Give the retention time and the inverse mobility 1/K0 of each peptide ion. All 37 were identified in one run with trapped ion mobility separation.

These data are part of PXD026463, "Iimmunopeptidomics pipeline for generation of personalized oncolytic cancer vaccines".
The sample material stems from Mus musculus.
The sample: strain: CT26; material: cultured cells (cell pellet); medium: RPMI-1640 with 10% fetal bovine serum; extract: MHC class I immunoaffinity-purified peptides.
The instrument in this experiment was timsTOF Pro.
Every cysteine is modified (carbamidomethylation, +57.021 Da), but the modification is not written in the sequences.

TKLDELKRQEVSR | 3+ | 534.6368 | 10.4 min | 0.838
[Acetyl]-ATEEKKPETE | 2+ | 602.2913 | 9.0 min | 0.915
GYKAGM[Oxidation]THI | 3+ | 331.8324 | 2.9 min | 0.709
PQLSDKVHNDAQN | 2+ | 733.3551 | 9.5 min | 1.015
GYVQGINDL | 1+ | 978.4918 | 21.5 min | 0.825
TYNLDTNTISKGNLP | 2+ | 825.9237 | 19.8 min | 1.095
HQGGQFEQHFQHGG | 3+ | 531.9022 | 9.6 min | 0.839
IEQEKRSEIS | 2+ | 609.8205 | 12.7 min | 0.939
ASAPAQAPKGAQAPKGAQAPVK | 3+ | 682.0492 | 10.3 min | 1.003
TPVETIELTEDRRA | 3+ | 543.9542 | 15.9 min | 0.880
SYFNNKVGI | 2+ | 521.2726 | 17.7 min | 0.844
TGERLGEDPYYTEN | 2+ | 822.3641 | 15.9 min | 1.065
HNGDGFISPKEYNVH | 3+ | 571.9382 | 13.5 min | 0.926
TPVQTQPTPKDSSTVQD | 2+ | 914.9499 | 11.9 min | 1.140
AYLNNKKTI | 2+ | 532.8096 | 9.7 min | 0.912
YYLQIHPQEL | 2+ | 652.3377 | 21.8 min | 0.980
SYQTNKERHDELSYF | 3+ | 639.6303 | 14.2 min | 0.865
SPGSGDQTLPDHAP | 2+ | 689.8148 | 13.6 min | 0.985
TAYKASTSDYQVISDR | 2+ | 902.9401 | 13.8 min | 1.157
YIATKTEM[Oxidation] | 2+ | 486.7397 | 8.2 min | 0.831
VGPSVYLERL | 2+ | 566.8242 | 21.9 min | 0.914
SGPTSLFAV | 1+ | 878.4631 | 25.9 min | 0.994
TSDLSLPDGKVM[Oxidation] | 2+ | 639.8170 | 17.6 min | 0.962
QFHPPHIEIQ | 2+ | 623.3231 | 17.7 min | 0.938
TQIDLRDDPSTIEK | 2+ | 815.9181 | 15.6 min | 1.109
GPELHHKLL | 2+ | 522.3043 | 12.8 min | 0.908
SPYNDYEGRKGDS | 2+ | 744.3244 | 9.5 min | 1.013
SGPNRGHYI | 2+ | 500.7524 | 0.8 min | 0.848
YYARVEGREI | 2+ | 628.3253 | 13.0 min | 0.992
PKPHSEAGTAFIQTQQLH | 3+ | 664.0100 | 13.3 min | 0.888
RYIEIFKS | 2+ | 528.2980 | 15.8 min | 0.879
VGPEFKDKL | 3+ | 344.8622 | 13.9 min | 0.726
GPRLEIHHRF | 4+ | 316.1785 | 10.4 min | 0.685
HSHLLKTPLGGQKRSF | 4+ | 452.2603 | 10.8 min | 0.847
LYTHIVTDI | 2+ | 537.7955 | 20.2 min | 0.895
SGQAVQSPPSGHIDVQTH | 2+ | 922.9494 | 12.8 min | 1.159
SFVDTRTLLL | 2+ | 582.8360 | 25.9 min | 0.939